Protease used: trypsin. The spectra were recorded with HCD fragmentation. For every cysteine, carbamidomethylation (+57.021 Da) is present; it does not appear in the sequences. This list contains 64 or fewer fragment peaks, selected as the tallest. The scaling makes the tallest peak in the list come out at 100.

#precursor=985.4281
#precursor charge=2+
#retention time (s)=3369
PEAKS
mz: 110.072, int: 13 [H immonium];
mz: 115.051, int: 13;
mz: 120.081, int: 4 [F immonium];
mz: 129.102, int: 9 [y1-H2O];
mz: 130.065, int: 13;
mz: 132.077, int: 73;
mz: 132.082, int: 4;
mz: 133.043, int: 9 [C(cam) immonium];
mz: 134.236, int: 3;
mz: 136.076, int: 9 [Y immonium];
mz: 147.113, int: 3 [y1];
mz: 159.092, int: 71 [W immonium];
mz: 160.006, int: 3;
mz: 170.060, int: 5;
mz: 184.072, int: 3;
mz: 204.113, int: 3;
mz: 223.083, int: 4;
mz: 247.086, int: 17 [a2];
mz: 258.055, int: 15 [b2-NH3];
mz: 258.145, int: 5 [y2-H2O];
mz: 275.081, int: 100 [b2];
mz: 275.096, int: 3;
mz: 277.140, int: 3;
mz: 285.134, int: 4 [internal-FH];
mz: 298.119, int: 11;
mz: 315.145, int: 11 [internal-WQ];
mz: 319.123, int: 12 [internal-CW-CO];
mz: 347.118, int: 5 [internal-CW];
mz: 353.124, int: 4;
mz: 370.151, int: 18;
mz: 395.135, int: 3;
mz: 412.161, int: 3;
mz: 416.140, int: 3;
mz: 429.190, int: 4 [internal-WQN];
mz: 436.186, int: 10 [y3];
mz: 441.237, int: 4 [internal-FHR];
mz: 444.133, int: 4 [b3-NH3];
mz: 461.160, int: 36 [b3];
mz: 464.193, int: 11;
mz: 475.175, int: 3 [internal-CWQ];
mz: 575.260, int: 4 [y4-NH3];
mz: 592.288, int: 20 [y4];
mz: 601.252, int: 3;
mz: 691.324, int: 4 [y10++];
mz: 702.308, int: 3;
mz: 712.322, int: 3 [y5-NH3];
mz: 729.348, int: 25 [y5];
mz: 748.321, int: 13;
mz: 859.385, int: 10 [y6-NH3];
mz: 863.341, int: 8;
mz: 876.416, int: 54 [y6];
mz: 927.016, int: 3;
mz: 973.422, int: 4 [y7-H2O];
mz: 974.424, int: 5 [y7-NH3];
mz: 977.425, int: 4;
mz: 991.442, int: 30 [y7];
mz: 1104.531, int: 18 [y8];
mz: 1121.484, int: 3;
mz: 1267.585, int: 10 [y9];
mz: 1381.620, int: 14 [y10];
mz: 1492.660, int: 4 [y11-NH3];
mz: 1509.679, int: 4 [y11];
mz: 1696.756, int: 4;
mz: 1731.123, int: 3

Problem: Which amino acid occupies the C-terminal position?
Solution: K, that is, lysine.

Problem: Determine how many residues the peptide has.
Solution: 14 amino acid residues.

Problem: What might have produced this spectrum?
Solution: NCWQNYLDFHRCEK 99%

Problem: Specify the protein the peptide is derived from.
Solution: Cytochrome c oxidase subunit 6B1 (Cox6b1, P56391), residues 29 to 42.